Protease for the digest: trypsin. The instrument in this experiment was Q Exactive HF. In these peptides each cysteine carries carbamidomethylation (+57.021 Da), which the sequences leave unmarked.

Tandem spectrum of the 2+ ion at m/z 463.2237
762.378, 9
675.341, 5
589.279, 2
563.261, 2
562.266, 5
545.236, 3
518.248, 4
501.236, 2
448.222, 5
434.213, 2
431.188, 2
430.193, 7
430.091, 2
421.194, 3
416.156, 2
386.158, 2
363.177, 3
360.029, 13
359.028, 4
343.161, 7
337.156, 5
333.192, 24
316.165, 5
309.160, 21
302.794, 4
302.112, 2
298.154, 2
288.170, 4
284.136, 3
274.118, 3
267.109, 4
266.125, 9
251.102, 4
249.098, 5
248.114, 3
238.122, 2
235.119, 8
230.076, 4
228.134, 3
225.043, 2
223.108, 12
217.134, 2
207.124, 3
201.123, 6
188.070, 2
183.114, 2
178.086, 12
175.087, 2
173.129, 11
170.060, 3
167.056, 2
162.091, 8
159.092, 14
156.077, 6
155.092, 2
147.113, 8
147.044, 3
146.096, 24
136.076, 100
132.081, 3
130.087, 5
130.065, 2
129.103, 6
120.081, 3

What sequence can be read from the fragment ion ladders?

With a charge of 2+, the precursor at m/z 463.2237 amounts to 924.433 Da as a neutral molecule.

y-ion series, C-terminus onward, starting at 19.018 (water plus a proton):
y1 147.113: +128.095 = K
y2 333.192: +186.079 = W
y3 448.222: +115.030 = D
y4 562.266: +114.044 = N
y5 675.341: +113.075 = L/I
y6 762.378: +87.037 = S
From the last y ion up to MH+: 163.06 = Y

The matched sequence, YSLNDWK, has a theoretical mass of 924.434 Da. These steps cannot tell L from I.

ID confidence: 99%
Identified fragments: 129.103 (y1-H2O+); 130.087 (y1-NH3+); 136.076 (imm. Y); 147.113 (y1+); 159.092 (imm. W); 173.129 (int SL-CO); 183.114 (int SL-H2O); 201.123 (int SL); 223.108 (a2+); 228.134 (int LN); 230.076 (int ND); 251.102 (b2+); 274.118 (int DW-CO); 302.112 (int DW); 316.165 (y2-NH3+); 333.192 (y2+); 343.161 (int LND); 416.156 (int NDW); 430.193 (int SLND); 431.188 (y3-NH3+); 448.222 (y3+); 545.236 (y4-NH3+); 562.266 (y4+); 675.341 (y5+); 762.378 (y6+)